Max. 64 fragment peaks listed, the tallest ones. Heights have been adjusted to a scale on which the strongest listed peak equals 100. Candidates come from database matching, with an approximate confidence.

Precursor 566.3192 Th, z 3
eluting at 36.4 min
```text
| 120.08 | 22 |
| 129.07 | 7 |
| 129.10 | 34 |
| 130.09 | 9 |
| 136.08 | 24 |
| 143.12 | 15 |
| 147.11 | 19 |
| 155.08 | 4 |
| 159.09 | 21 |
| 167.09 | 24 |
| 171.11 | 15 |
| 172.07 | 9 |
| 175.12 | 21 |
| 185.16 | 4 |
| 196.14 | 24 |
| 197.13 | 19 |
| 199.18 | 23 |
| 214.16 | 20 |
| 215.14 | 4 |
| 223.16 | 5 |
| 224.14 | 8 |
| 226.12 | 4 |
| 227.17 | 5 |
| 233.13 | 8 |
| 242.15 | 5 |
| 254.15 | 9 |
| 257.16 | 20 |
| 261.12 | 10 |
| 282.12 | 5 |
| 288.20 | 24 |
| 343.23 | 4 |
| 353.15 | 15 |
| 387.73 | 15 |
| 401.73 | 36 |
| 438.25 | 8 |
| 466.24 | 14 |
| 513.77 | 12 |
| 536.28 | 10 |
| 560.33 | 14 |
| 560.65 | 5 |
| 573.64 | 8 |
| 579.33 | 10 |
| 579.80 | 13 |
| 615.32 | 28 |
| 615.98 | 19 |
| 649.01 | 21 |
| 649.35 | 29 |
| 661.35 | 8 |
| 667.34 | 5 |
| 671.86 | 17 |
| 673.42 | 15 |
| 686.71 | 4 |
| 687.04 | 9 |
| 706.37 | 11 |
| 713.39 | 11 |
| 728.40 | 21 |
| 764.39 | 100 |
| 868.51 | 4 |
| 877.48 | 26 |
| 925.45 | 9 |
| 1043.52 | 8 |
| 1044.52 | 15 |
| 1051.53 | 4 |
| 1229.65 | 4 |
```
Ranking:
1. QILIASH(cam)LPSYELR | 90%
Elemental formula: C77H125N21O22
Theoretical neutral mass: 1695.9308 Da
Error: +2.9 ppm
Cleavages seen: 10 of 13
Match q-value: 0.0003
Protein match: Acetyl-CoA carboxylase 2 (ACACB, O00763)
Residues: 1226-1239
Organism: Homo sapiens
Measured neutral mass: 1695.936 Da
Marked peaks: imm(Y) at 136.08 | y1 at 175.12 | a2 at 214.16 | b2-H2O at 224.14 | b2 at 242.15 | y2 at 288.20 | internal ASH(cam) at 353.15 | b7-H2O++ at 401.73 | internal IASH(cam) at 466.24 | y8++ at 536.28 | y9++ at 579.80 | y10++ at 615.32 | y5 at 667.34 | y11++ at 671.86 | y12++ at 728.40 | y6 at 764.39 | y7 at 877.48

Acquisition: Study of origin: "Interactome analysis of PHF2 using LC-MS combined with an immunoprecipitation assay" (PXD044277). This one is from Homo sapiens. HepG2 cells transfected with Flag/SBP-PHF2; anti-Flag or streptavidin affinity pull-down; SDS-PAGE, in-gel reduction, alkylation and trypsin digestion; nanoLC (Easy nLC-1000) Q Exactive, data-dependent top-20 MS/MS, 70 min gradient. Recorded for this sample: strain: HepG2; material: cells; genotype: overexpression of Flag/SBP-tagged PHF2; extract: streptavidin affinity pull-down; treatment: bait: Flag/SBP-PHF2. The proteins were cleaved with trypsin. Mass spectrometer Q Exactive, fragmentation HCD.